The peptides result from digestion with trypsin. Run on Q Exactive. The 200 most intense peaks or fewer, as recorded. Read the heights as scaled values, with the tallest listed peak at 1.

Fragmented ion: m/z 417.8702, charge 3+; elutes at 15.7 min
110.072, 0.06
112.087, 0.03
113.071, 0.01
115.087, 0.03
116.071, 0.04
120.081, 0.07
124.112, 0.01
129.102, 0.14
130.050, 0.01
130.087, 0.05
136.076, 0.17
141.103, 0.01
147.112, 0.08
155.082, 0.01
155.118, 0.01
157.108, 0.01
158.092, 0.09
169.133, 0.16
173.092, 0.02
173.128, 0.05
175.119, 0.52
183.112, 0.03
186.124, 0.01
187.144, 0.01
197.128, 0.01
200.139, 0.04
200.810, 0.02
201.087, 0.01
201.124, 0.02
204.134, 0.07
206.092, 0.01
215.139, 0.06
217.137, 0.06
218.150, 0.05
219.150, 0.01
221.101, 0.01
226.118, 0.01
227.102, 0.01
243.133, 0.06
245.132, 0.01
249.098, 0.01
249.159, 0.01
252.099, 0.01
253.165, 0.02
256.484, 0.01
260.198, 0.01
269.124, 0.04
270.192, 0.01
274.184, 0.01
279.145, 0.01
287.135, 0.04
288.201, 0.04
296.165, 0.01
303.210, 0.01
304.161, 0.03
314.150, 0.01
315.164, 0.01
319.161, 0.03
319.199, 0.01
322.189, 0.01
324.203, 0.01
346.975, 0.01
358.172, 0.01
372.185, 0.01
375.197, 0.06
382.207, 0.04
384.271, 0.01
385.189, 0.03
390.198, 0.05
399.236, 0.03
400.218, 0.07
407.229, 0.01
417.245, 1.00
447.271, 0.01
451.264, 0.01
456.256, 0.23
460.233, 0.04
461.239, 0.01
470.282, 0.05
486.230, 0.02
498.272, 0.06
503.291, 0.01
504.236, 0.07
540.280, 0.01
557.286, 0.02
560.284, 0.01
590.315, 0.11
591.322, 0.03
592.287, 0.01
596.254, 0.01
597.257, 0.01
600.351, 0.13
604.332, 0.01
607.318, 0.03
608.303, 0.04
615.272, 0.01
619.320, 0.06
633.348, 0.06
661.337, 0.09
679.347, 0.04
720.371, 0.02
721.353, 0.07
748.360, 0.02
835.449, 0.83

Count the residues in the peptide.
10 residues.

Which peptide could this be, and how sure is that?
LRADYEEAER (0.99)

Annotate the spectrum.
- 112.087: Imm-R-NH3
- 136.076: Imm-Y
- 157.108: y1-H2O
- 158.092: y1-NH3
- 175.119: y1
- 253.165: b2-NH3
- 270.192: b2
- 287.135: y2-NH3
- 304.161: y2
- 324.203: b3-NH3
- 358.172: y3-NH3
- 375.197: y3
- 456.256: b4
- 486.230: y4-H2O
- 504.236: y4
- 591.322: a5
- 615.272: y5-H2O
- 619.320: b5
- 720.371: a6
- 748.360: b6

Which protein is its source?
Glucosidase 2 subunit beta (552747, A0A7M7TFY7), residues 173 to 182.

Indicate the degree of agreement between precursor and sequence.
Error -0.3 ppm vs. calculated m/z 417.8703.